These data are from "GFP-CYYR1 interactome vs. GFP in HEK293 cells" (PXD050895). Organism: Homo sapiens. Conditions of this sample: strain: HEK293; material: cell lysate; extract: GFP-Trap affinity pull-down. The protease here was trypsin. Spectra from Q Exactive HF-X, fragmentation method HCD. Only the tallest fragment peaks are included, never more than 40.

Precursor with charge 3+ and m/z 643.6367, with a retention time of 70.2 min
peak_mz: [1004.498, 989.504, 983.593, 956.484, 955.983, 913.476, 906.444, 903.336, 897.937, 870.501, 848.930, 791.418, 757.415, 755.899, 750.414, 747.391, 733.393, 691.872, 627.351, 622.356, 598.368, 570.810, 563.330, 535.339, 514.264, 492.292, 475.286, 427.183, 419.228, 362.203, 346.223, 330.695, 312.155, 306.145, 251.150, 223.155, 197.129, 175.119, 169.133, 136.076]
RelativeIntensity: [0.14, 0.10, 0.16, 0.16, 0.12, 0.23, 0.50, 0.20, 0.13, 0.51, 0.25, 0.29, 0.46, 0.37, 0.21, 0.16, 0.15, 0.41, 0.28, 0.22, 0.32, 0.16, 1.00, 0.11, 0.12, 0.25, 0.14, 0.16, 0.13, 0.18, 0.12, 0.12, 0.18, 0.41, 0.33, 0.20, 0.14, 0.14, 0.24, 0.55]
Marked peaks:
immonium Y 136.076
y3+ 362.203
y4+ 475.286
y5+ 622.356
y6-NH3+ 733.393
y6+ 750.414
b8+ 903.336
y7+ 913.476
Top candidate: GNHM(ox)DFGQLYQFLNTK
Confidence: fairly confident
Mods: oxidation on M4
Formula: C86H125N23O26S
Theoretical neutral mass: 1927.8887 Da
Precursor error: -0.2 ppm
Backbone bonds with an ion: 6 of 15
Protein: RWD domain-containing protein 2B (RWDD2B, P57060)
Protein positions: 289-304
Species: Homo sapiens
Precursor neutral mass: 1927.888 Da